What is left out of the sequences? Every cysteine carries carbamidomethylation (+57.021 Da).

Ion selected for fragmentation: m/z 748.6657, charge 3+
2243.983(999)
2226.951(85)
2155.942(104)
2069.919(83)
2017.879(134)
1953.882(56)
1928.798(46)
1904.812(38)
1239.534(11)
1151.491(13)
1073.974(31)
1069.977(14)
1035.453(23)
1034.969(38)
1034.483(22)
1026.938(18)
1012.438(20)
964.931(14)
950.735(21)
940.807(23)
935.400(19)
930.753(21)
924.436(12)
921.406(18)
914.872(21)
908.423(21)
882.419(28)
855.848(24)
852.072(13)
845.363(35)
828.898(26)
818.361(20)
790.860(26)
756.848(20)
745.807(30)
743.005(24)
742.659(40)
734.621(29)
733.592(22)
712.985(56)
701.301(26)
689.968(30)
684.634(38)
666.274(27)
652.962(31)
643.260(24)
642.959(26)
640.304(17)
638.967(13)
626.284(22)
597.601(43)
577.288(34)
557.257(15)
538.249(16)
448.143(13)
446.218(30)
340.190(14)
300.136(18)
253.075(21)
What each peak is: b3 340.190, b8^2 446.218, b5-H2O 538.249, b11^2 640.304, precursor-H2O^3 742.659, precursor-NH3^3 743.005, y12^2 745.807, y18^2 1073.974, y10 1239.534, y16 1904.812, b16 1953.882, y17 2017.879, precursor 2243.983
Leading candidate: PELSEPTHNHHPHNYYNSA 85%
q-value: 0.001 | Protein match: Calponin-1 (Cnn1, Q08091) | Residues: 279-297 | Neutral mass: 2242.975 Da | Order not shown by the fragments: S4-T7, P12-Y16, N17-A19

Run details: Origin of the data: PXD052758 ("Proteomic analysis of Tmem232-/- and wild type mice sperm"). Sample: Mus musculus. Sample conditions: material: sperm from caudal epididymis; time: 8 weeks old; multiplexed genotypes: Tmem232 knockout and wild type. Cleavage enzyme: trypsin. The peptides were measured on timsTOF Pro. Multiply charged fragments may be listed at their singly charged m/z, since the data were charge-deconvoluted.